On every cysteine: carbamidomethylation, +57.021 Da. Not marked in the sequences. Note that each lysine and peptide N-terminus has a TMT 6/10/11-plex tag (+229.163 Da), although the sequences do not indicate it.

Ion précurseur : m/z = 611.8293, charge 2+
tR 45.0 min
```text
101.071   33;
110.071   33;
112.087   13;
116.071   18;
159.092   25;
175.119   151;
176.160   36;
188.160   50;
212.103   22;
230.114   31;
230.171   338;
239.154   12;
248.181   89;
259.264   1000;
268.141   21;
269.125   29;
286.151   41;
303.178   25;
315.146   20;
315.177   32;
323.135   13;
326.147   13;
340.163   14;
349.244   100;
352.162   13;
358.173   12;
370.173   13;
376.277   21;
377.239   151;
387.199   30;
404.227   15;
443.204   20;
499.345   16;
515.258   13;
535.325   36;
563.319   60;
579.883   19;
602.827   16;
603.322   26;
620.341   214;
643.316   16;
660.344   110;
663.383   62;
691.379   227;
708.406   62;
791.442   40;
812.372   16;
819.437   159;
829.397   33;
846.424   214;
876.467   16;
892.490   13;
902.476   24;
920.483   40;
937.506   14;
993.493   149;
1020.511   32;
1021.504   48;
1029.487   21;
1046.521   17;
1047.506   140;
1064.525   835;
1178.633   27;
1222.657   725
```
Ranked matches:
* FWGAQTQR, 0.99
PTMs: only the fixed ones
Formula: C53[13C]4H84N15[15N]O14
Mass error: -1.4 ppm
Bonds covered: 7 of 7
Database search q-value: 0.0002
Measured neutral mass: 1221.644 Da
Assigned peaks:
ion	m/z
precursor	1222.657
intact tag	230.171
b4	691.379
y7	846.424
b3	620.341
b5	819.437
y1	175.119
b1	377.239
y6	660.344
a1	349.244
a4	663.383
b2	563.319
y2-17	286.151
a5	791.442
b6	920.483
a2	535.325
y7-17	829.397
imm. Q	101.071
y3-17	387.199
y5	603.322
y2	303.178
imm. W	159.092
b6-18	902.476
internal-WGA	315.146
internal-WGAQ	443.204
precursor-18^2	602.827
y6-17	643.316
y3	404.227
internal-QTQ-18	340.163
y4-17	515.258
a6	892.490
imm. R-17	112.087
internal-QTQ	358.173

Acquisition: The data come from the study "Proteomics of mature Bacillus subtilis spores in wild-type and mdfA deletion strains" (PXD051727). Derived from Bacillus subtilis PY79. The sample: strain: PY79; material: mature spores; extract: high pH reversed-phase peptide fraction; fraction: 7. Protease: trypsin. Spectra were acquired on Orbitrap Fusion.